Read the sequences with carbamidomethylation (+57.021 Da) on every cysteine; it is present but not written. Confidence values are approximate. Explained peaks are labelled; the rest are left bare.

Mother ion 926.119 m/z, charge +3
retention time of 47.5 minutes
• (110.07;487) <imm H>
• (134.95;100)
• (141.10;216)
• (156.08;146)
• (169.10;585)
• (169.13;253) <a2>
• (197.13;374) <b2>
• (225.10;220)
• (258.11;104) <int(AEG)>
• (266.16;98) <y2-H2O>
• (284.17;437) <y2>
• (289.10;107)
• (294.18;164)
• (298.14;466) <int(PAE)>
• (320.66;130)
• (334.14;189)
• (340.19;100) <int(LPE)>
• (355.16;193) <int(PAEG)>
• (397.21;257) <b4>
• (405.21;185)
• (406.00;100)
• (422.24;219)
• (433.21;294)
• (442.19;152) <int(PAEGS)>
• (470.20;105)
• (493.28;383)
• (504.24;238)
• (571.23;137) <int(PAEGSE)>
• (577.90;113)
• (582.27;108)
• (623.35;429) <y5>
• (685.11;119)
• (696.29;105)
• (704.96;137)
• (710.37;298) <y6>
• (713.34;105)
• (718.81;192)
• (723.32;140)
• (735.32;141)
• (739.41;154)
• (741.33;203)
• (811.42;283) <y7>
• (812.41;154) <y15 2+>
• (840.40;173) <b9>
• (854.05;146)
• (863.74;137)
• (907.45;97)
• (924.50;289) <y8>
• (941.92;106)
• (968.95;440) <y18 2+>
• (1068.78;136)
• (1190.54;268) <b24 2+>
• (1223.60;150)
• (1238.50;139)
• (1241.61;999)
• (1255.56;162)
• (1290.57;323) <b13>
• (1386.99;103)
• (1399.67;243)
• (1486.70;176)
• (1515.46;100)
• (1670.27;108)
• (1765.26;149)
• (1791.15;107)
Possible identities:
  VPAEGSEGLPESHSGTPGYLTSPELHK | 0.90
Theoretical neutral mass: 2775.3352 Da
Explained intensity: 42%
Bonds covered: 11 of 26
Protein: Ectopic P granules protein 5 homolog (EPG5, Q9HCE0)
Protein positions: 1372-1398
Organism: Homo sapiens

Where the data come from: Organism(s): Homo sapiens. Recorded for this sample: clinical group: histologically normal; time: adult; material: CD8+ T cells; extract: basic reversed-phase peptide fractionation; method: basic reversed-phase fractionation, LTQ Orbitrap Elite; fraction: 03. The protein sample was treated with trypsin for digestion. Fragmentation method: HCD.